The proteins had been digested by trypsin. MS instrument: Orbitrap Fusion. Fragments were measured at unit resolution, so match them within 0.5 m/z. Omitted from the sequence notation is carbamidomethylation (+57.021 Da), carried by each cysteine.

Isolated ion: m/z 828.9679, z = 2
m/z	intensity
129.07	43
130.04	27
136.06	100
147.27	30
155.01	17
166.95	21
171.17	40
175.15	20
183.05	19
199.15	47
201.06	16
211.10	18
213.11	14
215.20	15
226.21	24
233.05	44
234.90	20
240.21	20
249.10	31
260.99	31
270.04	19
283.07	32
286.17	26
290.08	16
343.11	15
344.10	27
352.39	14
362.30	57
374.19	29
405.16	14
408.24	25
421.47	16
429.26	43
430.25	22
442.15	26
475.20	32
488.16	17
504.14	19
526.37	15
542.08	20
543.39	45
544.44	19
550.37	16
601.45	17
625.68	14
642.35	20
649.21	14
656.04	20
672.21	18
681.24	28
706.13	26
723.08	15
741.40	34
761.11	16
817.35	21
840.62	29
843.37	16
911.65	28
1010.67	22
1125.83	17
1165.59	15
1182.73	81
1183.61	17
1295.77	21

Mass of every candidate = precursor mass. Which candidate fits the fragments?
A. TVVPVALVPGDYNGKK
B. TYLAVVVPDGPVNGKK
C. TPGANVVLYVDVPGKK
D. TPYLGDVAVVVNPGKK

Which one? D, TPYLGDVAVVVNPGKK. b and y ions with a match: 2 for A, 5 for B, 3 for C and 15 for D.

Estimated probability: 0.99
Peaks accounted for: 129.07: y1-18 | 136.06: imm Y | 147.27: y1 | 171.17: a2 | 199.15: b2 | 344.10: b3-18 | 362.30: b3 | 429.26: y4 | 475.20: b4 | 526.37: y5-17 | 543.39: y5 | 544.44: y5 M+1 | 642.35: y6 | 741.40: y7 | 817.35: b8 | 840.62: y8 | 911.65: y9 | 1010.67: y10 | 1125.83: y11 | 1182.73: y12 | 1183.61: y12 M+1 | 1295.77: y13